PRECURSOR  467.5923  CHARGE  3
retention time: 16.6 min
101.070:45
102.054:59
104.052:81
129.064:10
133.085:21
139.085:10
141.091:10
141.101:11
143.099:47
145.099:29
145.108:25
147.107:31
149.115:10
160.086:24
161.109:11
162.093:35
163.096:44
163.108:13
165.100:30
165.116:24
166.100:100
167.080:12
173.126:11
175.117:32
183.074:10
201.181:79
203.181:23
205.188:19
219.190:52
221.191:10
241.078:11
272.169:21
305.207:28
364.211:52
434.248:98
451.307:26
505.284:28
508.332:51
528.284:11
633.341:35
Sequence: (itraq8)-EAQEMGK(itraq8) (very likely, 90%)
PTMs: an iTRAQ 8-plex tag on the N-terminus and an iTRAQ 8-plex tag on K7; Calculated monoisotopic mass: 1399.7591 Da; Explained intensity: 31%; Bond coverage: 4 of 6; Measured neutral mass: 1399.755 Da; Stretches of unproven order: E4-M5, G6-K7
Ions assigned:
- y2, 508.332
- b1, 434.248
- b2, 505.284
- b3, 633.341
- Imm-Q, 101.070
- Imm-E, 102.054
- Imm-M, 104.052

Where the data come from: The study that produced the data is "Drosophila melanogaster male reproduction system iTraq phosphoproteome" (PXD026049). Taxonomy: Drosophila melanogaster. Proteins were cut into peptides with trypsin. The measurements used Q Exactive HF as the mass spectrometer and HCD for fragmentation.